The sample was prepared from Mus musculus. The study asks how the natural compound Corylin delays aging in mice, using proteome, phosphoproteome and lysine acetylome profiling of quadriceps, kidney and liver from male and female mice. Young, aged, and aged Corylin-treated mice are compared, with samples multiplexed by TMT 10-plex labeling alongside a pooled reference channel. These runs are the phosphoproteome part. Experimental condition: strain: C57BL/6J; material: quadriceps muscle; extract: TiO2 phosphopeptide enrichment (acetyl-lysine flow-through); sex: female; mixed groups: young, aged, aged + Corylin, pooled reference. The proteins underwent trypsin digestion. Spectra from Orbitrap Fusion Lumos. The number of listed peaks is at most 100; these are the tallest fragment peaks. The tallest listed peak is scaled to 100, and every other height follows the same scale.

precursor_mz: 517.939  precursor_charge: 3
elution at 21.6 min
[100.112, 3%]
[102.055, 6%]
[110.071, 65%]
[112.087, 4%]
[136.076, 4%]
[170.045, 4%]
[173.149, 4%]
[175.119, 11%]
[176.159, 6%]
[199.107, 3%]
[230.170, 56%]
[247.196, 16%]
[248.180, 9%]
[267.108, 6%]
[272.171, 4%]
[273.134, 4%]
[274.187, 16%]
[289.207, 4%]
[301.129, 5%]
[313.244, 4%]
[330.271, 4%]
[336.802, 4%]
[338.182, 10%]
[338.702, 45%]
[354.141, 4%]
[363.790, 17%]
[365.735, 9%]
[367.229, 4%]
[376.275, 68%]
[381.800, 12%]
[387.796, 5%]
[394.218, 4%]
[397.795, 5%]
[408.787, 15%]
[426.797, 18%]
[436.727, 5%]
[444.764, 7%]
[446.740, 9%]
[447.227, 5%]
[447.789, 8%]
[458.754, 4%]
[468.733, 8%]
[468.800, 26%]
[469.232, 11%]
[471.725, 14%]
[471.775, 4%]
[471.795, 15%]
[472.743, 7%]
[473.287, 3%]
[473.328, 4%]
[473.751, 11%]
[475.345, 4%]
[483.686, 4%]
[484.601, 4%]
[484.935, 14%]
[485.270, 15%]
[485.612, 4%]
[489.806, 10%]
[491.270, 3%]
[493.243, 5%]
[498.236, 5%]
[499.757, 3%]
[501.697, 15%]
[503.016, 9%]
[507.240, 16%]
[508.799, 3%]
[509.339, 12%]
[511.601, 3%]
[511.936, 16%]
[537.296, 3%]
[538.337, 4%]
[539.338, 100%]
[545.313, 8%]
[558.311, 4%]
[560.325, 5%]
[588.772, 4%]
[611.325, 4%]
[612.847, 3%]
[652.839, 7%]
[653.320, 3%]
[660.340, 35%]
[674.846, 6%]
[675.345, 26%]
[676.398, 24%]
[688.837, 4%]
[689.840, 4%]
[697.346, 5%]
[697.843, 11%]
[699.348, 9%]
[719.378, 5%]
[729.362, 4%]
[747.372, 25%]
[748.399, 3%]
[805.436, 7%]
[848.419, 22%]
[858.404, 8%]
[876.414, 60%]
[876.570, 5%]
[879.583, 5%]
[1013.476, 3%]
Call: [TMT6plex]-SK[Succinyl]DSEHYK[TMT6plex] (0.90)
Modified residues: a TMT 6/10/11-plex tag on the N-terminus, succinylation on K2 and a TMT 6/10/11-plex tag on K8 | Share of listed intensity explained: 54% | Bonds covered: 6 of 7 | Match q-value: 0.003 | Source protein: Calsequestrin-1 (Casq1, O09165) | Protein positions: 188-195 | Precursor neutral mass: 1550.795 Da | Residues the ladder does not order: S1-K2
Peak assignments:
376.275  y1 +K[TMT6plex]
539.338  y2 +Y
676.398  y3 +H
338.702  y3^2+
805.436  y4 +E
446.740  y5^2+ +S
545.313  b2 +[TMT6plex]-SK[Succinyl]
660.340  b3 +D
747.372  b4 +S
876.414  b5 +E
1013.476  b6 +H
507.240  b6^2+
588.772  b7^2+ +Y
394.218  y4-H2O^2+
729.362  b4-H2O
858.404  b5-H2O
498.236  b6-H2O^2+
289.207  a1
719.378  a4
848.419  a5
511.936  p-H2O^3+
267.108  EH internal
273.134  HY-CO internal
301.129  HY internal
354.141  SEH internal
102.055  immonium E
110.071  immonium H
136.076  immonium Y
230.170  intact tag